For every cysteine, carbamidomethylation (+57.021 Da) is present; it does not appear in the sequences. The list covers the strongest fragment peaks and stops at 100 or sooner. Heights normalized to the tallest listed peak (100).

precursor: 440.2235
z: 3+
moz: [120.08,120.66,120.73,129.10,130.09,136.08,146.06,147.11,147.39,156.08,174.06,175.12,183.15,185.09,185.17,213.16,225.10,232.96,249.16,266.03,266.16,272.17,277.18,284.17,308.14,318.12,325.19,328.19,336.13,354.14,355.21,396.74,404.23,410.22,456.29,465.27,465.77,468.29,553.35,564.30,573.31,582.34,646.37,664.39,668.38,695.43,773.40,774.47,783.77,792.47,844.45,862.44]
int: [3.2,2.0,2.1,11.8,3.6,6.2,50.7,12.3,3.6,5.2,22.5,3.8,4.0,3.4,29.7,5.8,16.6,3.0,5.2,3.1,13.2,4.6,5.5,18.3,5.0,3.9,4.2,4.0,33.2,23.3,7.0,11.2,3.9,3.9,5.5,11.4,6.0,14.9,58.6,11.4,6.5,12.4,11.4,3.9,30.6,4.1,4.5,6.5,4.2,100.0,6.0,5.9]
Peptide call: (+42.01)-MESHPLNLAHK (prob. 99%)
Mods: acetylation on the N-terminus; Calculated monoisotopic mass: 1317.6500 Da; Mass error: -1.0 ppm; Explained intensity: 62%; Backbone bonds with an ion: 9 of 10; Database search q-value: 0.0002; Source protein: Nuclear receptor-binding factor 2-like (LOC113497983, A0A7E5VZW8); Protein's organism: Trichoplusia ni
Marked peaks:
  147.11 y_1
  284.17 y_2
  355.21 y_3
  468.29 y_4
  582.34 y_5
  695.43 y_6
  792.47 y_7
  396.74 y_7++
  465.27 y_8++
  573.31 y_10++
  174.06 b_1
  129.10 y_1-H2O
  130.09 y_1-NH3
  266.16 y_2-H2O
  564.30 y_10-H2O++
  146.06 a_1
  225.10 int SH
  325.19 int PLN
  336.13 int ESH-H2O
  354.14 int ESH
  646.37 int PLNLAH

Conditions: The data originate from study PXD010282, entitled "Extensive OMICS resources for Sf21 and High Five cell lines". The study covers Spodoptera frugiperda and Trichoplusia ni. Sample conditions: strain: High Five; material: cells; extract: tryptic peptides, high pH reversed-phase prefractionated; method: MaxQuant Andromeda peak list, HCD FTMS. Cleavage enzyme: trypsin. These are deconvoluted peaks, so an ion of higher charge, the precursor included, can appear at its 1+ m/z.